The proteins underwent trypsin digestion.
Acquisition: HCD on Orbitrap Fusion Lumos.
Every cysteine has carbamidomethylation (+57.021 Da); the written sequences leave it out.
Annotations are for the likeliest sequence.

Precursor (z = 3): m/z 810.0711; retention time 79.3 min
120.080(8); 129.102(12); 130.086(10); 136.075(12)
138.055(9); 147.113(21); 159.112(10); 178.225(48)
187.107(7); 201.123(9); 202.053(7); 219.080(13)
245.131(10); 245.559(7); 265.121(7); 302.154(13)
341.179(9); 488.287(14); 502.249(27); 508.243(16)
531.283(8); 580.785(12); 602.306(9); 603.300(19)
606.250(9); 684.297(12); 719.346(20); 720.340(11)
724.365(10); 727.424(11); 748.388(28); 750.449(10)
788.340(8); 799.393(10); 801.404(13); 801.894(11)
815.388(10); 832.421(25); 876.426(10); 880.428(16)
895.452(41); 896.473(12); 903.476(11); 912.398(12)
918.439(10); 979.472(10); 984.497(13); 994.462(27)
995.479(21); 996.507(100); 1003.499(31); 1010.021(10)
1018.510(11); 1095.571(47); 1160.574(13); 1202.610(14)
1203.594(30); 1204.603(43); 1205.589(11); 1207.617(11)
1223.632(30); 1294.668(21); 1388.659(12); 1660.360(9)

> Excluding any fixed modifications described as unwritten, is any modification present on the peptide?
Yep: oxidation on M2.

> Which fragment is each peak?
y1 (147.11), y3(2+) (159.11), y7 (748.39), y8 (895.45), y9 (996.51), y10 (1095.57), y11 (1223.63), y12 (1294.67), b2 (219.08), b6 (606.25), b7 (719.35), b8 (832.42), b10 (1003.50), b12 (1205.59), y1-18 (129.10), y1-17 (130.09), y4-17(2+) (201.12), y9-17 (979.47), y11-18(2+) (603.30), y17-17(2+) (903.48), b8-17 (815.39), imm F (120.08)

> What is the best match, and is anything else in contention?
AM[Oxidation]QSTALINGMAQVTFNSETAVK
Estimated confidence: very high

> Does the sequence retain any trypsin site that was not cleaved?
Zero.

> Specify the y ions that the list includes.
y1, y3, y7, y8, y9, y10, y11 and y12.